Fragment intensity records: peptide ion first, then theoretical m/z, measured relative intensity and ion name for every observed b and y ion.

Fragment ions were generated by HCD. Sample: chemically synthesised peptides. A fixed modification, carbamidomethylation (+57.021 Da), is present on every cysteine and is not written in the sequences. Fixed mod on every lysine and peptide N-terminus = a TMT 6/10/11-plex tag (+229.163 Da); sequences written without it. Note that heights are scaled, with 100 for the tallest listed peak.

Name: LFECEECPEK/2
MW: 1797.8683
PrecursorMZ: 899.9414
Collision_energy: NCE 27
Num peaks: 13
343.254 75 b1
376.276 100 y1
490.323 25 b2
602.371 100 y3
619.365 50 b3
762.402 75 y4
908.439 25 b5
1037.481 50 b6
1180.518 50 y7
1197.512 50 b7
1309.560 25 y8
1423.607 25 b9
1456.629 75 y9

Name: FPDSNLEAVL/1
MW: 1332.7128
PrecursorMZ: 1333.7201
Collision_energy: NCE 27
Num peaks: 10
377.239 43 b1
474.291 2 b2
589.318 60 b3
676.350 11 b4
790.393 20 b5
903.477 30 b6
957.489 30 y9
1032.520 61 b7
1103.557 66 b8
1202.625 100 b9

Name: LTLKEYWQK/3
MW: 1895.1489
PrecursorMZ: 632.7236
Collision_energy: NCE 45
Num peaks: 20
343.254 100 b1
376.276 98 y1
444.302 91 b2
457.826 21 b4^2
504.334 80 y2
522.347 51 b5^2
557.386 46 b3
603.879 24 b6^2
670.392 6 y6^2
690.414 64 y3
696.918 7 b7^2
726.934 6 y7^2
760.948 4 b8^2
777.458 9 y8^2
853.477 45 y4
914.644 10 b4
982.520 29 y5
1043.687 13 b5
1206.750 7 b6
1339.777 3 y6

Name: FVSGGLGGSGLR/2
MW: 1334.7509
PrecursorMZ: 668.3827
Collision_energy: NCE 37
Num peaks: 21
175.119 64 y1
288.203 4 y2
345.224 7 y3
377.239 100 b1
432.257 5 y4
476.307 45 b2
489.278 5 y5
546.299 13 y6
563.339 18 b3
620.361 11 b4
677.382 50 b5
716.405 8 y8
773.426 20 y9
790.466 23 b6
847.488 16 b7
860.458 64 y10
904.509 13 b8
959.527 58 y11
991.541 12 b9
1048.562 25 b10
1161.646 17 b11